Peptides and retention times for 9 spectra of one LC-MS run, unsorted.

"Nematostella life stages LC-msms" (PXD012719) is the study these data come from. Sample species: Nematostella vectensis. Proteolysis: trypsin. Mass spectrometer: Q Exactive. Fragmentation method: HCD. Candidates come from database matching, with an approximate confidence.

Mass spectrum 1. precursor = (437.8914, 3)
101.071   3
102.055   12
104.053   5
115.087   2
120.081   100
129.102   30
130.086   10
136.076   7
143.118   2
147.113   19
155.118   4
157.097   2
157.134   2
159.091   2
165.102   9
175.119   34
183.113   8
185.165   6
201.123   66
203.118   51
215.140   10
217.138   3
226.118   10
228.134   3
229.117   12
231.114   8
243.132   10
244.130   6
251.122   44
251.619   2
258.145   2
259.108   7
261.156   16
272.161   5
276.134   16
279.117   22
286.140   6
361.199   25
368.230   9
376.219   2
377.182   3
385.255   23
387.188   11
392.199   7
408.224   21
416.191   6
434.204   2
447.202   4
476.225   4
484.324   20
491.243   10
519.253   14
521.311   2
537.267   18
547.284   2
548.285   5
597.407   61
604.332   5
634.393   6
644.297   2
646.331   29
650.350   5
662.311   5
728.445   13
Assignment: FQTGLDLEFNK, confident
Interpreted peaks: {"101.071": "imm(Q)", "102.055": "imm(E)", "120.081": "imm(F)", "129.102": "y1-18", "130.086": "y1-17", "147.113": "y1", "244.130": "y2-17", "259.108": "b2-17", "261.156": "y2", "272.161": "internal-TGL", "276.134": "b2", "286.140": "internal-GLD", "377.182": "b3", "387.188": "internal-TGLD", "408.224": "y3", "416.191": "b4-18", "434.204": "b4", "519.253": "y4-18", "537.267": "y4", "547.284": "b5", "644.297": "b6-18", "650.350": "y5", "662.311": "b6"}
Retention time: 93.1 min

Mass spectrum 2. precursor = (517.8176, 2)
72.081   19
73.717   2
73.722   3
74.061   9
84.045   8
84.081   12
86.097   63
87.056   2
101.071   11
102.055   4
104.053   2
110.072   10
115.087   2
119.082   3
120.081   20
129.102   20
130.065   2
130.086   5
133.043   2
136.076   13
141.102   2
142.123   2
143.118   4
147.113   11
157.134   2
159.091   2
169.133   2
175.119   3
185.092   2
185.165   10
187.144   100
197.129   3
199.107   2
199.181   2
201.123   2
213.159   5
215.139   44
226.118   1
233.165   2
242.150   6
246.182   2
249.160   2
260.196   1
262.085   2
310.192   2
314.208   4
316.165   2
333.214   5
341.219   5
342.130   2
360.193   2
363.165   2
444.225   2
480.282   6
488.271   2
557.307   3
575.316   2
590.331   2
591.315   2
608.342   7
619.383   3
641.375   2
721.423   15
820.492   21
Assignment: TLVIQFSVK, confident
Interpreted peaks: {"72.081": "imm(V)", "74.061": "a1", "84.045": "imm(Q-17)", "84.081": "imm(K-17)", "86.097": "imm(L/I)", "101.071": "imm(Q)", "120.081": "imm(F)", "129.102": "y1-18", "130.086": "y1-17", "147.113": "y1", "185.165": "internal-LV-28", "187.144": "a2", "197.129": "b2-18", "213.159": "internal-LV", "215.139": "b2", "242.150": "internal-IQ", "246.182": "y2", "314.208": "b3", "333.214": "y3", "341.219": "internal-VIQ", "363.165": "internal-QFS", "480.282": "y4", "590.331": "y5-18", "591.315": "y5-17", "608.342": "y5", "721.423": "y6", "820.492": "y7"}
Retention time: 90.3 min

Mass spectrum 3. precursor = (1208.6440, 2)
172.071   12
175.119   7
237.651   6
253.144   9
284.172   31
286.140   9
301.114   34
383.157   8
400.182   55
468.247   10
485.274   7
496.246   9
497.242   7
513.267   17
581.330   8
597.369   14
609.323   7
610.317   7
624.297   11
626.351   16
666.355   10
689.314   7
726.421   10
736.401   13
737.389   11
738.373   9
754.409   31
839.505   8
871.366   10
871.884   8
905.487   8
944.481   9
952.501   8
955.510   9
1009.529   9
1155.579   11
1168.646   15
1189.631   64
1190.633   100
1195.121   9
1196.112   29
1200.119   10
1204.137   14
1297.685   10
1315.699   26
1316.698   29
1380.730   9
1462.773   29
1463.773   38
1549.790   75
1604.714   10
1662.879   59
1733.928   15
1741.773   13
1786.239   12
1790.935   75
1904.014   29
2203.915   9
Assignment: NGEVLLGALSFFNTNLETLVHK, confident
Interpreted peaks: {"172.071": "b2", "284.172": "y2", "286.140": "internal-GEV", "301.114": "b3", "383.157": "b4-17", "400.182": "b4", "485.274": "a5", "496.246": "b5-17", "513.267": "b5", "597.369": "y5", "609.323": "b6-17", "626.351": "b6", "666.355": "b7-17", "726.421": "y6", "736.401": "b8-18", "737.389": "b8-17", "754.409": "b8", "839.505": "y7", "952.501": "y17^2+", "1168.646": "y10", "1200.119": "p-17^2+", "1297.685": "y11-18", "1315.699": "y11", "1316.698": "y11 isotope", "1462.773": "y12", "1463.773": "b14", "1549.790": "y13", "1662.879": "y14", "1733.928": "y15", "1790.935": "y16", "1904.014": "y17"}
Retention time: 151.2 min

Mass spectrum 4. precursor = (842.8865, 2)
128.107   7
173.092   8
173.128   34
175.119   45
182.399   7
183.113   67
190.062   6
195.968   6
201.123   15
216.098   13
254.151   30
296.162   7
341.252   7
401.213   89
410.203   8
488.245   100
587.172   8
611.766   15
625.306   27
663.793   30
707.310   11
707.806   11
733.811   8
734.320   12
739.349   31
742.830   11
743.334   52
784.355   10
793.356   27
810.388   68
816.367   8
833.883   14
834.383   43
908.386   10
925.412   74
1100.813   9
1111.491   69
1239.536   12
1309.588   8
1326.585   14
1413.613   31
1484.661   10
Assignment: VTASSQWDANHSPER, confident
Interpreted peaks: {"173.092": "internal-TA", "173.128": "a2", "175.119": "y1", "183.113": "b2-18", "201.123": "b2", "216.098": "internal-SQ", "254.151": "b3-18", "401.213": "y3", "488.245": "y4", "611.766": "y10-17^2+", "625.306": "y5", "663.793": "y11^2+", "707.310": "y12^2+", "707.806": "y12^2+ isotope", "734.320": "y13-17^2+", "739.349": "y6", "742.830": "y13^2+", "743.334": "b7-17", "784.355": "y14-18^2+", "793.356": "y14^2+", "810.388": "y7", "833.883": "p-18^2+", "834.383": "p-17^2+", "908.386": "y8-17", "925.412": "y8", "1111.491": "y9", "1239.536": "y10", "1326.585": "y11", "1413.613": "y12", "1484.661": "y13"}
Retention time: 49.3 min

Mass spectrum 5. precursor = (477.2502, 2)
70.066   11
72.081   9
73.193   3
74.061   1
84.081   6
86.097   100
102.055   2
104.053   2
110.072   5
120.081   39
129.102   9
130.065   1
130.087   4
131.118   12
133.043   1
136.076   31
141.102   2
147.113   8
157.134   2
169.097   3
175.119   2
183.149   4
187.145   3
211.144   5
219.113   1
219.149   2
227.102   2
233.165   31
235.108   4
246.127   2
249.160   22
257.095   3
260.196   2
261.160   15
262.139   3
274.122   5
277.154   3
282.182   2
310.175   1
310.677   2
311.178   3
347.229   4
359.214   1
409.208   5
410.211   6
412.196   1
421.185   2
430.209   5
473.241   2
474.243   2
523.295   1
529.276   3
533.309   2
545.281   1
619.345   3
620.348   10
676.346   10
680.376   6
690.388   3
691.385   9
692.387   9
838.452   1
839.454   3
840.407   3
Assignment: LC(cam)FWSLK, confident
Interpreted peaks: {"84.081": "imm(K-17)", "86.097": "imm(L/I)", "120.081": "imm(F)", "129.102": "y1-18", "130.087": "y1-17", "133.043": "imm(C(cam))", "147.113": "y1", "246.127": "a2", "260.196": "y2", "274.122": "b2", "347.229": "y3", "412.196": "y6-17^2+", "421.185": "internal-FWS", "533.309": "y4", "680.376": "y5", "840.407": "y6"}
Retention time: 97.2 min

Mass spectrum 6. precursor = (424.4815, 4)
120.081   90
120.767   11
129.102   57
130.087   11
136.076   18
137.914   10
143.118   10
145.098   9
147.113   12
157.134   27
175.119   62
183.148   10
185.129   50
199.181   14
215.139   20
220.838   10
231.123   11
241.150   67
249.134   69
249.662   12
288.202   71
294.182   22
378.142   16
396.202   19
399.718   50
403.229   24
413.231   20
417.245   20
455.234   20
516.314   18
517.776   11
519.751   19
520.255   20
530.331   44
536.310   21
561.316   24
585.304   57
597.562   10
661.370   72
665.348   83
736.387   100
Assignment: KHFILEEHMLEIR, confident
Interpreted peaks: {"120.081": "imm(F)", "175.119": "y1", "249.134": "b2-17", "288.202": "y2", "396.202": "b3-17", "399.718": "y6^2+", "413.231": "b3", "417.245": "y3", "455.234": "y7-18^2+", "517.776": "b8^2+", "519.751": "y8-18^2+", "520.255": "y8-18^2+ isotope", "530.331": "y4", "585.304": "y9^2+", "661.370": "y5"}
Retention time: 70.3 min

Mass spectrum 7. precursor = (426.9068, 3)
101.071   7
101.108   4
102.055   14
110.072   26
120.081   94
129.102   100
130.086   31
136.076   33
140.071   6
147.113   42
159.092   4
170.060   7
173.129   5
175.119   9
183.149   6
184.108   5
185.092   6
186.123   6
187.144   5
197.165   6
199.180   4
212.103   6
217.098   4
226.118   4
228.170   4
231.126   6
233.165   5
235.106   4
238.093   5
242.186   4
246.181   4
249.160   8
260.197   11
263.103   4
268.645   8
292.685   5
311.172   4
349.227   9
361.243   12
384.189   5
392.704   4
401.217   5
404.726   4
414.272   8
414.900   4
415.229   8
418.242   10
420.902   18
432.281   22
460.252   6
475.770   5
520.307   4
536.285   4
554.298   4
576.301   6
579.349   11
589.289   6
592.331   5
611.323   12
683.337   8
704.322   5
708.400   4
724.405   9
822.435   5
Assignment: QTVKNEFATLK, confident
Interpreted peaks: {"101.071": "a1", "101.108": "imm(K)", "102.055": "imm(E)", "120.081": "imm(F)", "129.102": "y1-18", "130.086": "y1-17", "147.113": "y1", "212.103": "b2-18", "228.170": "internal-VK", "242.186": "y2-18", "260.197": "y2", "311.172": "b3-18", "361.243": "y3", "414.272": "y4-18", "420.902": "p-18^3+", "432.281": "y4", "475.770": "y8^2+", "554.298": "b5-17", "579.349": "y5", "683.337": "b6-17", "822.435": "y7"}
Retention time: 52.0 min

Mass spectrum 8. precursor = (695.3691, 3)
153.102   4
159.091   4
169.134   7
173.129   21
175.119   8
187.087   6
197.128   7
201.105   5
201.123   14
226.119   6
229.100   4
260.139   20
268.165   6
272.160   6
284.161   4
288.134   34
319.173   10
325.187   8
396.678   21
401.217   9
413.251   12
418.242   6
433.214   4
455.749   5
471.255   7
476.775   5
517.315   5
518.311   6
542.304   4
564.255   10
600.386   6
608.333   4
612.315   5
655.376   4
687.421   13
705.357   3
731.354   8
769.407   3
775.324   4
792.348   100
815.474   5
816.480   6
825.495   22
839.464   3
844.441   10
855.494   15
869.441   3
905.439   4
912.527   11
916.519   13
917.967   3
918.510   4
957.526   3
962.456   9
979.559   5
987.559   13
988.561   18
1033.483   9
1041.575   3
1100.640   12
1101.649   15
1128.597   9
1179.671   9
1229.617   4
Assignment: TVAIKDNIPVAGIPMMNGSR, confident
Interpreted peaks: {"169.134": "internal-PV-28", "173.129": "a2", "175.119": "y1", "197.128": "internal-PV", "201.105": "internal-PM-28", "201.123": "b2", "229.100": "internal-PM", "268.165": "internal-PVA", "272.160": "b3", "319.173": "y3", "325.187": "internal-NIP", "396.678": "y7^2+", "433.214": "y4", "471.255": "internal-IKDN", "476.775": "b9^2+", "564.255": "y5", "775.324": "y7-17", "792.348": "y7", "855.494": "b8", "905.439": "y8", "962.456": "y9", "1033.483": "y10", "1179.671": "b12", "1229.617": "y12"}
Retention time: 91.8 min

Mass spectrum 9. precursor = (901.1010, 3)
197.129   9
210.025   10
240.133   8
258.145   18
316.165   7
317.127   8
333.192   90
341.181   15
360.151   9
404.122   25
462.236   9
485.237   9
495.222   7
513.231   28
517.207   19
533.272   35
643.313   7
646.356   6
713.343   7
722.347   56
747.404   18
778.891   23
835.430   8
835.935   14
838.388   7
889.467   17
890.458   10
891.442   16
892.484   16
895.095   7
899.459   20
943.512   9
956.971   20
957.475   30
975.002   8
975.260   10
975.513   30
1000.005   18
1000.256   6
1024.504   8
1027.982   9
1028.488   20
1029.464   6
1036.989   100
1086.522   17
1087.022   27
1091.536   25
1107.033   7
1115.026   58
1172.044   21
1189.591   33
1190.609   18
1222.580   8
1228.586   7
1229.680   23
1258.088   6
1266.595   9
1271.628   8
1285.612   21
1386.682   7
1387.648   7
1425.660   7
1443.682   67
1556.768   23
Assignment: VASTNGVC(cam)DQLIGTGHSDAATIAEWK, confident
Interpreted peaks: {"240.133": "b3-18", "258.145": "b3", "316.165": "y2-17", "317.127": "internal-GVC(cam)", "333.192": "y2", "341.181": "b4-18", "360.151": "internal-STNG", "404.122": "internal-C(cam)DQ", "462.236": "y3", "513.231": "b6-17", "517.207": "internal-C(cam)DQL", "533.272": "y4", "643.313": "y12^2+", "646.356": "y5", "713.343": "y14-18^2+", "722.347": "y14^2+", "747.404": "y6", "778.891": "y15^2+", "835.430": "y16^2+", "835.935": "y16^2+ isotope", "890.458": "y17-18^2+", "895.095": "p-18^3+", "899.459": "y17^2+", "956.971": "y18^2+", "957.475": "y18^2+ isotope", "1027.982": "y19-18^2+", "1028.488": "y19-18^2+ isotope", "1036.989": "y19^2+", "1086.522": "y20^2+", "1087.022": "y20^2+ isotope", "1091.536": "y10", "1115.026": "y21^2+", "1172.044": "y22^2+", "1222.580": "y23^2+", "1228.586": "y11", "1285.612": "y12", "1443.682": "y14", "1556.768": "y15"}
Retention time: 92.2 min